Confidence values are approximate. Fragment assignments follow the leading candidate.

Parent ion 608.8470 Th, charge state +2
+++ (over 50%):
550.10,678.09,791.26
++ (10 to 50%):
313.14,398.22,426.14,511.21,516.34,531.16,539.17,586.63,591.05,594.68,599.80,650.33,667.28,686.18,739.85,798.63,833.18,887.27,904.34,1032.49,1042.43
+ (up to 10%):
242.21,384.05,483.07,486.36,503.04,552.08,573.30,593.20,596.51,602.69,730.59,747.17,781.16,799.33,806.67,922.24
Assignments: y4 at 550.10, y5 +Q at 678.09, y6 +L at 791.26, y7 +L at 904.34, y9 +GA at 1032.49, y10²⁺ +A at 552.08, b4 at 313.14, b5 +L at 426.14, b6 +L at 539.17, b7 +Q at 667.28, b10 +PFM at 1042.43, y7-NH3 at 887.27, b7-NH3 at 650.33, a6 at 511.21, prec-H2O²⁺ at 599.80
Best candidate: IAGALLQPFMR
Confidence: confident, 99%
Elemental formula: C56H93N15O13S
Monoisotopic mass: 1215.6798 Da
Precursor mass error: -0.3 ppm
Explained intensity: 67%
Backbone bonds with an ion: 7 of 10
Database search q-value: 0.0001
Order taken from the database: G3-A4, P8-M10

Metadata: The protease used was trypsin. How were the spectra acquired? On Orbitrap Fusion Lumos, using CID. MS2 resolution: low (0.5 m/z tolerance).